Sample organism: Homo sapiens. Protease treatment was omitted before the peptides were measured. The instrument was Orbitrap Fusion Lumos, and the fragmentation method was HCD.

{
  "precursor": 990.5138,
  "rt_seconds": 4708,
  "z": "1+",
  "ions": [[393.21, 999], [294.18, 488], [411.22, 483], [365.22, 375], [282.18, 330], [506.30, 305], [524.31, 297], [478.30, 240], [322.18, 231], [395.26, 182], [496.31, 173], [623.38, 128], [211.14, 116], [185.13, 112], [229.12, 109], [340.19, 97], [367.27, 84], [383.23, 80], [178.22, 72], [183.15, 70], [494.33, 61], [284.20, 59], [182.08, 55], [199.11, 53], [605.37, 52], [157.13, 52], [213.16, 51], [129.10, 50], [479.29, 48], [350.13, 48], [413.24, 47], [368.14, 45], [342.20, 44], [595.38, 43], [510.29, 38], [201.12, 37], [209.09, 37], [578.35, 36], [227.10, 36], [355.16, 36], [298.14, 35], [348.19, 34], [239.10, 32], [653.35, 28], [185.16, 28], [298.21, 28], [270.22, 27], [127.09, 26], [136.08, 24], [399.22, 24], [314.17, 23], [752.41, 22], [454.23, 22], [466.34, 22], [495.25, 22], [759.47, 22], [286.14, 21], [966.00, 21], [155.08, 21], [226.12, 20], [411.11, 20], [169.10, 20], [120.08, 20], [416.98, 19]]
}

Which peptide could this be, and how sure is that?
EPLAIVEGY
P(correct): 99%

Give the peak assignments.
b4-H2O (393.21), b4 (411.22), int PLA (282.18), b5-H2O (506.30), b5 (524.31), int PLAI (395.26), a5 (496.31), b6 (623.38), int PL (211.14), int LA (185.13), int VE (229.12), b3 (340.19), a4 (383.23), int PL-CO (183.15), int PLAIV (494.33), int AIV (284.20), y1 (182.08), a2 (199.11), b6-H2O (605.37), int LA-CO (157.13), int IV (213.16), y3-H2O (350.13), int AIVE (413.24), y3 (368.14), int IVE (342.20), a6 (595.38), int VE-CO (201.12), b2 (227.10), y2 (239.10), int IV-CO (185.16), int LAI (298.21), Imm-Y (136.08), int IVEG (399.22), b7 (752.41), int VEG (286.14)

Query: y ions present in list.
y1, y2 and y3.

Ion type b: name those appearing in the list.
b2, b3, b4, b5, b6 and b7.

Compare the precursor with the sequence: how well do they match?
By calculation the m/z is 990.5142, which means an error of -0.4 ppm.

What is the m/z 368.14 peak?
The peak at m/z 368.14 belongs to y3, i.e. the last 3 residues (EGY), charge 1+.